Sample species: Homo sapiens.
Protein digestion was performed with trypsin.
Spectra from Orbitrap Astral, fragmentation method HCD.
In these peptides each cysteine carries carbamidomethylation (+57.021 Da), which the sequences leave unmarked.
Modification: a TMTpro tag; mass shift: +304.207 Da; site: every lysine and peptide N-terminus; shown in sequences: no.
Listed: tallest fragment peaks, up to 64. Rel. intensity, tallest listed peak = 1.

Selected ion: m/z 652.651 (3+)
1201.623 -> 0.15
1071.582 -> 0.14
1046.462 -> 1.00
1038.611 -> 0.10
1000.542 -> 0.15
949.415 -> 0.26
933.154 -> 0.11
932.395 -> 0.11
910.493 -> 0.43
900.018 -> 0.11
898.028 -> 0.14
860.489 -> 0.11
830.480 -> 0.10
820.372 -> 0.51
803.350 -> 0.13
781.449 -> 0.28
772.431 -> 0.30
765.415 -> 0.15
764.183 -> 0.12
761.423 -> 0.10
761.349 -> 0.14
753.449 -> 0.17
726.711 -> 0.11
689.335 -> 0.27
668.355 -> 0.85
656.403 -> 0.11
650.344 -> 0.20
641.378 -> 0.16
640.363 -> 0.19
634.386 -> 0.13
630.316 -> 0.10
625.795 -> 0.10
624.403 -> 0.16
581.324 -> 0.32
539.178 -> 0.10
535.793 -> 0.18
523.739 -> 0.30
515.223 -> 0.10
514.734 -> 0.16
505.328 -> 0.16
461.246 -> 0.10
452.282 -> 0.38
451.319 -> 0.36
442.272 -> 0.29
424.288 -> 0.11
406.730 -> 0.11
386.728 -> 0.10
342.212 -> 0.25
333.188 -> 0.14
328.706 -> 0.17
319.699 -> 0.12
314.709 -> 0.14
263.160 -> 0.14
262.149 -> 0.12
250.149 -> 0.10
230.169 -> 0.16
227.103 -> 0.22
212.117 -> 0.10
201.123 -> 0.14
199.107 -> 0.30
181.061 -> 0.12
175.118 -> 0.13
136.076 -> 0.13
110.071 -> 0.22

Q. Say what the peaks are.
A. 175.118 is y1 +R | 262.149 is y2 +S | 333.188 is y3 +A | 461.246 is y4 +Q | 689.335 is y6 +NN | 820.372 is y7 +M | 949.415 is y8 +E | 1046.462 is y9 +P | 523.739 is y9^2 | 452.282 is b1 +F | 581.324 is b2 +E | 668.355 is b3 +S | 781.449 is b4 +L | 910.493 is b5 +E | 803.350 is y7-NH3 | 932.395 is y8-NH3 | 514.734 is y9-H2O^2 | 515.223 is y9-NH3^2 | 650.344 is b3-H2O | 424.288 is a1 | 640.363 is a3 | 753.449 is a4 | 199.107 is internal-EP-CO | 201.123 is internal-SL | 227.103 is internal-EP

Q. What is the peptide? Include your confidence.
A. FESLEPEMNNQASR, 99%

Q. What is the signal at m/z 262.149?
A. The ion y2 accounts for m/z 262.149: the last 2 residues (SR), charge 1+.